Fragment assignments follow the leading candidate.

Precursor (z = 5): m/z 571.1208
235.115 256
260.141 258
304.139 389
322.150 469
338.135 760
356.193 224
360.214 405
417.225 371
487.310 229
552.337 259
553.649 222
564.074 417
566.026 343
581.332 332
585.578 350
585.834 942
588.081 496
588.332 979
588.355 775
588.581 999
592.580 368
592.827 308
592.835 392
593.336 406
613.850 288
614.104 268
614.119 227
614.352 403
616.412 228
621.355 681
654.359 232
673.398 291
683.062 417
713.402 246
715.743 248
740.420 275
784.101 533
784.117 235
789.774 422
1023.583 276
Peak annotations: 260.141 = b2 +MK, 487.310 = b4 +VK, 588.355 = b5 +T, 621.355 = b10^2, 1023.583 = b16^2, 789.774 = b19^3 +PHS
Matches:
1. MKVKTPWELKWTKIYLPHSLPQQ - 90%
PTMs: none | Calculated monoisotopic mass: 2850.5619 Da | Explained intensity: 16% | Bonds covered: 6 of 22 | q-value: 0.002 | Source protein: ATP synthase F(0) complex subunit 8 (Mtatp8, P03930) | Position in protein: 45-67 | Neutral mass: 2850.568 Da

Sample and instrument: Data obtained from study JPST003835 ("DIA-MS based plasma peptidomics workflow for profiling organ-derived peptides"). The sample was obtained from Mus musculus. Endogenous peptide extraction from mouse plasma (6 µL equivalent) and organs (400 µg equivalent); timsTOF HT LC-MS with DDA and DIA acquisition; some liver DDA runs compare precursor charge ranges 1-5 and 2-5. Experimental condition: material: kidney; extract: endogenous peptide extract. The samples were not digested with a protease. Recorded on timsTOF HT.